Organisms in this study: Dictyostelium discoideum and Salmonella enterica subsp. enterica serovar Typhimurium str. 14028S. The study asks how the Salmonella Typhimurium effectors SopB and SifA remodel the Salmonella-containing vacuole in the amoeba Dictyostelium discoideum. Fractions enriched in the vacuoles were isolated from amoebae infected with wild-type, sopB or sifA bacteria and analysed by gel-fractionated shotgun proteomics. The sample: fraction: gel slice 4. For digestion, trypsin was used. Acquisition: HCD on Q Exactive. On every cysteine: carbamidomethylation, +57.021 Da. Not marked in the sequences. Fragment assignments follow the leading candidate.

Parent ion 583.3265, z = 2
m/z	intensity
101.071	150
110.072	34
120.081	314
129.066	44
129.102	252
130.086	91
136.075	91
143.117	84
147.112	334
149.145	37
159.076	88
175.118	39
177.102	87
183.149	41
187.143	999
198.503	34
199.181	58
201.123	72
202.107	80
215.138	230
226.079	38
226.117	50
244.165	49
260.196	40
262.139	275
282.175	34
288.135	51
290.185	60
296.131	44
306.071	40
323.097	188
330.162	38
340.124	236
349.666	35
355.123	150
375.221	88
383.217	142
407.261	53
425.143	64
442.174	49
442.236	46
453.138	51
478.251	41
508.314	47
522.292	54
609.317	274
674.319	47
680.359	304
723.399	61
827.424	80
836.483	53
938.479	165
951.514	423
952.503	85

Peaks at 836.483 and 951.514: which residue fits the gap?
Here the gap is 115.031, a match for aspartate (D) with its residue mass of 115.027.

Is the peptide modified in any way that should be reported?
No.

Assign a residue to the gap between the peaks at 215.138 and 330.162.
Here the gap is 115.024, a match for aspartate (D) with its residue mass of 115.027.

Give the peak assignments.
187.143: a2, 951.514: y8, 147.112: y1, 120.081: imm. F, 129.102: y1-H2O, 215.138: b2, 130.086: y1-NH3, 723.399: y6, 407.261: y3, 836.483: y7, 508.314: y4, 260.196: y2, 330.162: b3

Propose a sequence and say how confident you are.
TLDLNTTFLK
P(correct): 0.99

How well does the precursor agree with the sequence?
Referenced to the computed m/z of 583.3268, the error is -0.5 ppm.

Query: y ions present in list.
y1, y2, y3, y4, y6, y7 and y8.

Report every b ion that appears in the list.
b2 and b3.

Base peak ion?
The ion at m/z 187.143 is a2, corresponding to the first 2 residues (TL), charge 1+, minus CO.